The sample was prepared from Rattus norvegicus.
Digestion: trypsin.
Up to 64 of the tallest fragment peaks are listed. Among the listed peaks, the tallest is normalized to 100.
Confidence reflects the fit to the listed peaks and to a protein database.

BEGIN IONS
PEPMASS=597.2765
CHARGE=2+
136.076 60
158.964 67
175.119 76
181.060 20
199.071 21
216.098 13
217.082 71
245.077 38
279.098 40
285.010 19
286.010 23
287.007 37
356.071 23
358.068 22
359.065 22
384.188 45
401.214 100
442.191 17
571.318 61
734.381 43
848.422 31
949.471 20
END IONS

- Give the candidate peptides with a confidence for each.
  DETNYGIPQ(deam)R 95%

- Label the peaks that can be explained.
  y1 +R = 175.12, y3 +PQ(deam) = 401.21, y5 +GI = 571.32, y6 +Y = 734.38, y7 +N = 848.42, y8 +T = 949.47, b2 +DE = 245.08, y3-17 = 384.19, a2 = 217.08, internal TN = 216.10, imm(Y) = 136.08

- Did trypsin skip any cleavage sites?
  None.